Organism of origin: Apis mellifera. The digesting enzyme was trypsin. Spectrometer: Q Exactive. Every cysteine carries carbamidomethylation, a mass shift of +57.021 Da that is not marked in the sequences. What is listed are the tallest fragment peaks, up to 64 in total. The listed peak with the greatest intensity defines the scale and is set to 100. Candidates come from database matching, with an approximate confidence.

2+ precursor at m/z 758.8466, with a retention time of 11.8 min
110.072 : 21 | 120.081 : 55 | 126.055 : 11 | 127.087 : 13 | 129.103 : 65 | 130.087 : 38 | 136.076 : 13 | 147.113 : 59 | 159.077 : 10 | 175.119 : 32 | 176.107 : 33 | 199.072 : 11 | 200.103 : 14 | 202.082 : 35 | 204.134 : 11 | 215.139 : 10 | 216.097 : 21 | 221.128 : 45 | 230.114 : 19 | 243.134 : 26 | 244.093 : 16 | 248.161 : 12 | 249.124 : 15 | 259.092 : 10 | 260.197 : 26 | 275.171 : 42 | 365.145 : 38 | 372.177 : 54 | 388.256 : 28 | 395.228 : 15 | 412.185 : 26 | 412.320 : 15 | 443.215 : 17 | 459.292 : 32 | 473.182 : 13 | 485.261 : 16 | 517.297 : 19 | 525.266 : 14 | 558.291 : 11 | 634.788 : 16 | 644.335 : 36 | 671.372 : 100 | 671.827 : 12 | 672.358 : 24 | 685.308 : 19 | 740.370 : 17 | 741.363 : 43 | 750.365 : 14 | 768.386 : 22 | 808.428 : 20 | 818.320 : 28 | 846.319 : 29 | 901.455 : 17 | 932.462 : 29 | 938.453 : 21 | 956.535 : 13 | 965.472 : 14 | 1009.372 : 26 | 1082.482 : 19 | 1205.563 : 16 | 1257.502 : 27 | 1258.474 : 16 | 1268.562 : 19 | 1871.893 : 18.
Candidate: FTGECNHPDAQIK
Confidence: very high, 99%
Modifications: only the fixed ones
Calculated mass: 1515.6776 Da
Mass error: +0.7 ppm
Share of listed intensity explained: 43%
Cleavages seen: 8 of 12
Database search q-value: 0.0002
Protein: Uncharacterized protein LOC412513 (LOC412513, A0A7M7MVS7)
Measured neutral mass: 1515.679 Da
Peak labels:
110.072,H immonium
120.081,F immonium
129.103,y1-H2O
130.087,y1-NH3
147.113,y1
221.128,a2
249.124,b2
260.197,y2
388.256,y3
412.185,internal PDAQ
459.292,y4
525.266,internal PDAQI
634.788,y11++
671.372,y6
685.308,y12++
808.428,y7
818.320,a7
846.319,b7
1257.502,b11
1268.562,y11